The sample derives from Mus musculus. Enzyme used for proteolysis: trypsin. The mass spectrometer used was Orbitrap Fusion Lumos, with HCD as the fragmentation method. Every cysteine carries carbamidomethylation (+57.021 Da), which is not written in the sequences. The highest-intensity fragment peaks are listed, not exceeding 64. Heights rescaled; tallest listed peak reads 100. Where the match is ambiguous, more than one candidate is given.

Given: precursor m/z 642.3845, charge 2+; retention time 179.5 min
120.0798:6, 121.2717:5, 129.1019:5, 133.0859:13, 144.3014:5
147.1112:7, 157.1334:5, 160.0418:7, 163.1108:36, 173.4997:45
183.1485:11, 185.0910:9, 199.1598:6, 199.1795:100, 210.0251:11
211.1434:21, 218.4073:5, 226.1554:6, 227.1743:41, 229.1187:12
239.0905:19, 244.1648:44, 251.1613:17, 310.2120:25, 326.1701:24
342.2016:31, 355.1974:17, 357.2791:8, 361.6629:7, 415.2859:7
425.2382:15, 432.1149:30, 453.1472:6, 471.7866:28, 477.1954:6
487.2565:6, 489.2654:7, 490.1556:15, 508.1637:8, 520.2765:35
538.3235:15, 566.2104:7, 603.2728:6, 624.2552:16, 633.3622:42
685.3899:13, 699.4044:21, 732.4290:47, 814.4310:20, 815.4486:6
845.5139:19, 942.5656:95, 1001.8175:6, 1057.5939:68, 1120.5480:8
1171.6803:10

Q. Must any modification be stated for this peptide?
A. No reportable modification.

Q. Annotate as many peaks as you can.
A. Imm-F at 120.0798, y1-18 at 129.1019, y1 at 147.1112, internal PL-28 at 183.1485, a2 at 199.1795, internal PL at 211.1434, y2-18 at 226.1554, b2 at 227.1743, internal LD at 229.1187, y2 at 244.1648, internal PLV at 310.2120, internal LDP at 326.1701, b3 at 342.2016, y3-18 at 355.1974, internal DPLV at 425.2382, y8^2 at 471.7866, internal LFEP at 487.2565, y4 at 520.2765, y5 at 633.3622, internal PLVLFE at 699.4044, y6 at 732.4290, y7 at 845.5139, y8 at 942.5656, y9 at 1057.5939

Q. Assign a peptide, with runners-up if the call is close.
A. LLDPLVLFEPK [99%]

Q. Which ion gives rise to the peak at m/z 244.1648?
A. The peak at m/z 244.1648 comes from y2, that is, the last 2 residues (PK), charge 1+.

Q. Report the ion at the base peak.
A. m/z 199.1795 is identified as a2, representing the first 2 residues (LL), charge 1+, minus CO.